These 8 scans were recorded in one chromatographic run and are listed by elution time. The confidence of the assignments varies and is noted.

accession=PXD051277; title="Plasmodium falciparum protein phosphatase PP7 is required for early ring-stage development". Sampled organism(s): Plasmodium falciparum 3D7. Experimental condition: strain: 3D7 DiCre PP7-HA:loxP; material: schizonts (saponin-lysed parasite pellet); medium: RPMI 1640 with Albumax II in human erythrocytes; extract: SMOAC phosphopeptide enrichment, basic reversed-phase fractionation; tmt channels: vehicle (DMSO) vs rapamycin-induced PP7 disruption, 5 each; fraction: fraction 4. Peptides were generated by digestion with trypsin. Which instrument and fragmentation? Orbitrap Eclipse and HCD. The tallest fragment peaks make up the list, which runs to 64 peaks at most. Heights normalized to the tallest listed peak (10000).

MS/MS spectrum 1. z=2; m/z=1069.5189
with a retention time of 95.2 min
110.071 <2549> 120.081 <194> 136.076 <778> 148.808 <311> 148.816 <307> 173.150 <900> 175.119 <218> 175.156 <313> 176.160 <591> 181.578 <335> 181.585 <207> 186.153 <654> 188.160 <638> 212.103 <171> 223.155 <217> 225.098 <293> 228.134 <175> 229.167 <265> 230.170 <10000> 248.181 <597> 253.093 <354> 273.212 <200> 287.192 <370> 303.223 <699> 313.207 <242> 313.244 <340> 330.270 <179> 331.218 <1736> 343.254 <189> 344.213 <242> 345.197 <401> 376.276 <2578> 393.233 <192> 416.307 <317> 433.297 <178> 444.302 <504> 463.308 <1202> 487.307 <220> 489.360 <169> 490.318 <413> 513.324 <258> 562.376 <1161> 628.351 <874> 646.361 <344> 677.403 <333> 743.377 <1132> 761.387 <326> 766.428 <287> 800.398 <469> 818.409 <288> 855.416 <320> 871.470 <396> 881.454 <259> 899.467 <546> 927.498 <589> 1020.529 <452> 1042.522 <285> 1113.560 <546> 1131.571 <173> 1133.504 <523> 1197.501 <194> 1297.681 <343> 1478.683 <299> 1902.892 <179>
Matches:
#1 [TMT6plex]-TIS[Phospho]DDGVVDSYDVSK[TMT6plex]	99%
Peak identities: y1 at 376.276; y2 at 463.308; y3 at 562.376; y4 at 677.403; y6 at 927.498; y7 at 1042.522; y10 at 1297.681; b1 at 331.218; b2 at 444.302; b3-H3PO4 at 513.324; b4-H3PO4 at 628.351; b5-H3PO4 at 743.377; b6-H3PO4 at 800.398; b7-H3PO4 at 899.467; b9-H3PO4 at 1113.560; b12-H3PO4 at 1478.683; a1 at 303.223; a2 at 416.307; p-H3PO4 2+ at 1020.529; immonium Y at 136.076; intact tag at 230.170

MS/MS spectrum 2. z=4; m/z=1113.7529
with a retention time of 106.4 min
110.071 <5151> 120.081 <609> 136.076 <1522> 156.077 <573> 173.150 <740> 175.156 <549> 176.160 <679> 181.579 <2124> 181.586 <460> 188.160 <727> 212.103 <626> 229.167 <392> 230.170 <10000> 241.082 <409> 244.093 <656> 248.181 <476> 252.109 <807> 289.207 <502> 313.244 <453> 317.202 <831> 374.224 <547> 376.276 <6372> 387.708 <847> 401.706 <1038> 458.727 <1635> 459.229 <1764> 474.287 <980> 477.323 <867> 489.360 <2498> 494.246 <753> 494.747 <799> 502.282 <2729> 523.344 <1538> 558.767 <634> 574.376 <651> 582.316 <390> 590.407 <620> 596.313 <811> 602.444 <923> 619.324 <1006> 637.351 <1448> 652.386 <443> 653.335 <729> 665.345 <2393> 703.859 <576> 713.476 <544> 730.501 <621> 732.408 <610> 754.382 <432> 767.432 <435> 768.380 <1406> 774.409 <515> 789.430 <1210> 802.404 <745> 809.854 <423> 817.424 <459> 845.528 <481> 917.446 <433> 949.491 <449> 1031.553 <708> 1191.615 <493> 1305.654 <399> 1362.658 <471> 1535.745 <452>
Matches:
#1 [TMT6plex]-SGQYHNAEEEGGEIFEISRNEC[Carbamidomethyl]NIPSNNS[Phospho]NNEFK[TMT6plex]	65%
#2 [TMT6plex]-SGQYHNAEEEGGEIFEIS[Phospho]RNEC[Carbamidomethyl]NIPSNNSNNEFK[TMT6plex]	15%
#3 [TMT6plex]-SGQYHNAEEEGGEIFEISRNEC[Carbamidomethyl]NIPS[Phospho]NNSNNEFK[TMT6plex]	10%
Localization is not certain.
Peak identities under the best match: y1 at 376.276; y2 at 523.344; y3 at 652.386; b1 at 317.202; b2 at 374.224; b3 at 502.282; b4 at 665.345; b5 at 802.404; b5 2+ at 401.706; b6 2+ at 458.727; b7 2+ at 494.246; b8 2+ at 558.767; y6-H3PO4 at 949.491; a1 at 289.207; a3 at 474.287; a4 at 637.351; a5 at 774.409; int EGG at 244.093; immonium H at 110.071; immonium F at 120.081; immonium Y at 136.076; intact tag at 230.170; b6 2+ 13C at 459.229; b7 2+ 13C at 494.747

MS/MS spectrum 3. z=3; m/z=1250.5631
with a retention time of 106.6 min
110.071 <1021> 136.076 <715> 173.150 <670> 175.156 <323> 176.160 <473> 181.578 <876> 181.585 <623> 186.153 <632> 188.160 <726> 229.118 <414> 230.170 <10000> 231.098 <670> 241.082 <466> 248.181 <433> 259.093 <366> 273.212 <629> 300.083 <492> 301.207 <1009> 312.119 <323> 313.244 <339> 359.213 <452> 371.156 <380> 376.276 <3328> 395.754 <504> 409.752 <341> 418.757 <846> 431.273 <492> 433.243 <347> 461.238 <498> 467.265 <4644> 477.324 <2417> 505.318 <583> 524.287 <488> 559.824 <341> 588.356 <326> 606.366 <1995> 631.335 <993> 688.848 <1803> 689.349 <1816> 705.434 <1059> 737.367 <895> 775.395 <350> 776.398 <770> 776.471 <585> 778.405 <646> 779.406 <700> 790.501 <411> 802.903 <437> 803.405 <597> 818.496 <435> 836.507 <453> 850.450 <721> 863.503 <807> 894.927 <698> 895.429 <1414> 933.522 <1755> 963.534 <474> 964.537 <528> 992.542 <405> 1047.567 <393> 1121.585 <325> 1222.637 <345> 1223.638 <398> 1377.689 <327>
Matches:
#1 [TMT6plex]-EYSQILYAHSQES[Phospho]DINYIS[Phospho]ENNQEEK[TMT6plex]	30%
#2 [TMT6plex]-EYSQILYAHSQESDINY[Phospho]IS[Phospho]ENNQEEK[TMT6plex]	20%
#3 [TMT6plex]-EYSQILY[Phospho]AHSQESDINYIS[Phospho]ENNQEEK[TMT6plex]	10%
#4 [TMT6plex]-EYSQILYAHSQES[Phospho]DINY[Phospho]ISENNQEEK[TMT6plex]	5%
Localization is not certain.
Peak identities under the best match: y1 at 376.276; y2 at 505.318; b1 at 359.213; b4 at 737.367; b5 at 850.450; b6 at 963.534; b11 2+ at 775.395; immonium H at 110.071; immonium Y at 136.076; intact tag at 230.170; b6 13C at 964.537

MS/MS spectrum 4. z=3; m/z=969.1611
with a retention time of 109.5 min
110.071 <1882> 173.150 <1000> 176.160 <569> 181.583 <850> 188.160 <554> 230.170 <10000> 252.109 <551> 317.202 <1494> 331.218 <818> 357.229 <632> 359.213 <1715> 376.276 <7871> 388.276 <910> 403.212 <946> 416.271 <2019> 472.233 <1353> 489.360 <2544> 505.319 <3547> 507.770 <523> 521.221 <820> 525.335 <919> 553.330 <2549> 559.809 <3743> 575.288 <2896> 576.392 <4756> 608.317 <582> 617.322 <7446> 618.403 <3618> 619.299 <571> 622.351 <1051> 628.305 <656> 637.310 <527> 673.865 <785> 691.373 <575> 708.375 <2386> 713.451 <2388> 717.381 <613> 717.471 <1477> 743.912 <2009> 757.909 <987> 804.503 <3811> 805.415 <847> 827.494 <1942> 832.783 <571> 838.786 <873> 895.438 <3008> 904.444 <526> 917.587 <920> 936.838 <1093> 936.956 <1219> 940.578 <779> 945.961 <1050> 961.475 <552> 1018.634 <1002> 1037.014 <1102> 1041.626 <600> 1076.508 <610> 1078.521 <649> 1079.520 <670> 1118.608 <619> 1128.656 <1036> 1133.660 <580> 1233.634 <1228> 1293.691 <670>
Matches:
#1 [TMT6plex]-ETDK[TMT6plex]ADDIS[Phospho]VC[Carbamidomethyl]DTISVIEK[TMT6plex]	99%
Peak identities: y1 at 376.276; y2 at 505.319; y3 at 618.403; y4 at 717.471; y5 at 804.503; y6 at 917.587; y7 at 1018.634; y8 at 1133.660; y9 at 1293.691; b1 at 359.213; b3 at 575.288; b6 at 1118.608; b6 2+ at 559.809; b7 at 1233.634; b7 2+ at 617.322; b8 2+ at 673.865; b7-H2O 2+ at 608.317; b9-H3PO4 2+ at 708.375; b10-H3PO4 2+ at 757.909; b12-H3PO4 2+ at 895.438; b13-H3PO4 2+ at 945.961; a1 at 331.218; intact tag at 230.170

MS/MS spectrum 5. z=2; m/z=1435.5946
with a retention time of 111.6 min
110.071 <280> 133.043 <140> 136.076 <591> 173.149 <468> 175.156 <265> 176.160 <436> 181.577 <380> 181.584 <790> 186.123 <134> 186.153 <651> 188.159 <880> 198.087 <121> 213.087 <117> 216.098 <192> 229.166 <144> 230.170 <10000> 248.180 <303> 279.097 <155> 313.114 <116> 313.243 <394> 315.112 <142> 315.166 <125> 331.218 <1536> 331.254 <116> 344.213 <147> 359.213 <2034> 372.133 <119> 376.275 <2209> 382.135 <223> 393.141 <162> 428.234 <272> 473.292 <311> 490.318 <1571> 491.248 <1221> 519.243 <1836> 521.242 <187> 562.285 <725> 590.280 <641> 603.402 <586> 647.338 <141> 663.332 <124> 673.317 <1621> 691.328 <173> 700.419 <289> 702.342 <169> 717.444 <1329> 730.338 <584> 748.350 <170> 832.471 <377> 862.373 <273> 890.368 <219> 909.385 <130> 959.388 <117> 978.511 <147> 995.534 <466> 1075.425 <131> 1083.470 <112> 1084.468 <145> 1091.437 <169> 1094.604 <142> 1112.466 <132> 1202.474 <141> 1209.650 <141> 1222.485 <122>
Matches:
#1 [TMT6plex]-EC[Carbamidomethyl]ATGC[Carbamidomethyl]S[Phospho]NEYT[Phospho]NVYDNLNK[TMT6plex]	50%
#2 [TMT6plex]-EC[Carbamidomethyl]ATGC[Carbamidomethyl]S[Phospho]NEY[Phospho]TNVYDNLNK[TMT6plex]	30%
#3 [TMT6plex]-EC[Carbamidomethyl]ATGC[Carbamidomethyl]SNEY[Phospho]T[Phospho]NVYDNLNK[TMT6plex]	15%
Localization is not certain.
Peak identities under the best match: y1 at 376.275; y2 at 490.318; y3 at 603.402; y4 at 717.444; y5 at 832.471; y6 at 995.534; y7 at 1094.604; b1 at 359.213; b2 at 519.243; b3 at 590.280; b4 at 691.328; b5 at 748.350; y2-NH3 at 473.292; y4-NH3 at 700.419; y6-NH3 at 978.511; b4-H2O at 673.317; b5-H2O at 730.338; b6-H2O at 890.368; b8-H3PO4 at 1091.437; a1 at 331.218; a2 at 491.248; a3 at 562.285; a4 at 663.332; int YD at 279.097; int YDN at 393.141; immonium C(cam) at 133.043; immonium Y at 136.076; intact tag at 230.170

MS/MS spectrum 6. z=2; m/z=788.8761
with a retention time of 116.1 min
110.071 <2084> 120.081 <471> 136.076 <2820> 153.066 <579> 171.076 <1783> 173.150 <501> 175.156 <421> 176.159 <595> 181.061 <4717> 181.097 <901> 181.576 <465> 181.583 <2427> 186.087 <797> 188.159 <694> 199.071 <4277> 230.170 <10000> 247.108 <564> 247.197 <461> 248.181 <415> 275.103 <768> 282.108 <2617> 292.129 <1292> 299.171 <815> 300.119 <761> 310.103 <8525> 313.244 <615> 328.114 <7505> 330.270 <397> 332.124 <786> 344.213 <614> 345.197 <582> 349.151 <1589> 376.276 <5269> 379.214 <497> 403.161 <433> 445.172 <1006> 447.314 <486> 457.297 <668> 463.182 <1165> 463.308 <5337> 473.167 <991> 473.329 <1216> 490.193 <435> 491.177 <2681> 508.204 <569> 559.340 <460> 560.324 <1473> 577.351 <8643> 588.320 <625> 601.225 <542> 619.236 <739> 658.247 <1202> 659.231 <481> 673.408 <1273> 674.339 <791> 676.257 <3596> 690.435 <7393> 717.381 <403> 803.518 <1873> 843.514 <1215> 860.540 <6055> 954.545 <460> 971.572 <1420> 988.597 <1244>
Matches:
#1 [Acetyl]-SS[Phospho]EYQGLLNSK[TMT6plex]	65%
#2 [Acetyl]-S[Phospho]SEYQGLLNSK[TMT6plex]	35%
Localization is not certain.
Peak identities under the best match: y1 at 376.276; y2 at 463.308; y3 at 577.351; y4 at 690.435; y5 at 803.518; y6 at 860.540; y7 at 988.597; y3-H2O at 559.340; y3-NH3 at 560.324; y4-NH3 at 673.408; y6-NH3 at 843.514; y7-NH3 at 971.572; b2-H3PO4 at 199.071; b3-H3PO4 at 328.114; b4-H3PO4 at 491.177; b5-H3PO4 at 619.236; b6-H3PO4 at 676.257; int QG at 186.087; int YQ at 292.129; int QGL at 299.171; int YQG at 349.151; immonium Y at 136.076; intact tag at 230.170

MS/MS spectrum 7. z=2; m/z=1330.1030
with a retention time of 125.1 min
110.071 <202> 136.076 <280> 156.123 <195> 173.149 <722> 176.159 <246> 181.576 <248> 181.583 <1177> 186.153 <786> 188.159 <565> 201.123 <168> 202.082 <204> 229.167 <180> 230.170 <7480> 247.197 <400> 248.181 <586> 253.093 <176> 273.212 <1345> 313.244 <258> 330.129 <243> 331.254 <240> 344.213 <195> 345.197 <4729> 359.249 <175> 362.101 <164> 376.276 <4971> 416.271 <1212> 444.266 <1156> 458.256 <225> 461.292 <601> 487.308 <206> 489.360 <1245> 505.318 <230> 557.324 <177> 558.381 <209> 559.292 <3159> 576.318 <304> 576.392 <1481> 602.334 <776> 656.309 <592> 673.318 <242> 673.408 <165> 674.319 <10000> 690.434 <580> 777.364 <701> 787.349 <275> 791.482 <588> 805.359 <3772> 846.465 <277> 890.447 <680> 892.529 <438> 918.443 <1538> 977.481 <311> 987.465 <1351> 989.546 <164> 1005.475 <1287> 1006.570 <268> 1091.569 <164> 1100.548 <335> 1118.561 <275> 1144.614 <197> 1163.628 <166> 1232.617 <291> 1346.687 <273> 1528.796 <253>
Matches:
#1 [TMT6plex]-DVDDMISINS[Phospho]S[Phospho]SNTTNSIK[TMT6plex]	50%
#2 [TMT6plex]-DVDDMISINS[Phospho]SS[Phospho]NTTNSIK[TMT6plex]	30%
#3 [TMT6plex]-DVDDMISINSS[Phospho]S[Phospho]NTTNSIK[TMT6plex]	20%
Localization is not certain.
Peak identities under the best match: y1 at 376.276; y2 at 489.360; y3 at 576.392; y4 at 690.434; y5 at 791.482; y6 at 892.529; y7 at 1006.570; b1 at 345.197; b2 at 444.266; b3 at 559.292; b4 at 674.319; b5 at 805.359; b6 at 918.443; b7 at 1005.475; b8 at 1118.561; y1-NH3 at 359.249; y3-H2O at 558.381; y4-NH3 at 673.408; y7-NH3 at 989.546; b4-H2O at 656.309; b5-H2O at 787.349; b7-H2O at 987.465; b8-H2O at 1100.548; a2 at 416.271; a5 at 777.364; a6 at 890.447; a7 at 977.481; int IS at 201.123; int SN at 202.082; int VDD at 330.129; int DDM at 362.101; intact tag at 230.170

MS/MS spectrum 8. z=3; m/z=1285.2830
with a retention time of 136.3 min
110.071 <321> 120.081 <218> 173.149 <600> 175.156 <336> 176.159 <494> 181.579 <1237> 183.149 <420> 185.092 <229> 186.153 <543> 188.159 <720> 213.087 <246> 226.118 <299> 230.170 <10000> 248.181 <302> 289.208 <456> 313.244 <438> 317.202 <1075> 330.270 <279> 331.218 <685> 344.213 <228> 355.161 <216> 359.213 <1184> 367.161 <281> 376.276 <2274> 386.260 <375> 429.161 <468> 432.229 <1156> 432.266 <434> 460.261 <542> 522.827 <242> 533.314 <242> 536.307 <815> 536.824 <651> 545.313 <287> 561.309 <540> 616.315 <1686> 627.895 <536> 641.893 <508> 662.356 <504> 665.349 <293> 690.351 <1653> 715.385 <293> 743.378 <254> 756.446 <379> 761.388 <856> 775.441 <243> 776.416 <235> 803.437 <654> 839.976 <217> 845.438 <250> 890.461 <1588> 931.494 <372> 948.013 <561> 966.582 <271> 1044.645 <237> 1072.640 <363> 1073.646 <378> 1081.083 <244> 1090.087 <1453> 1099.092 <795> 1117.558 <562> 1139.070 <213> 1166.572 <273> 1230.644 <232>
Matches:
#1 [TMT6plex]-ETTEIQGEIMGETK[TMT6plex]SS[Phospho]IEADFEPQEC[Carbamidomethyl]K[TMT6plex]	40%
#2 [TMT6plex]-ETTEIQGEIMGETK[TMT6plex]S[Phospho]SIEADFEPQEC[Carbamidomethyl]K[TMT6plex]	35%
#3 [TMT6plex]-ETTEIQGEIMGET[Phospho]K[TMT6plex]SSIEADFEPQEC[Carbamidomethyl]K[TMT6plex]	20%
Localization is not certain.
Peak identities under the best match: y1 at 376.276; y2 at 536.307; y3 at 665.349; y5 at 890.461; y7 at 1166.572; b1 at 359.213; b2 at 460.261; b3 at 561.309; b4 at 690.351; b5 at 803.437; b6 at 931.494; b8 at 1117.558; b9 at 1230.644; a1 at 331.218; a2 at 432.266; a3 at 533.314; a4 at 662.356; a5 at 775.441; int EPQ at 355.161; immonium F at 120.081; intact tag at 230.170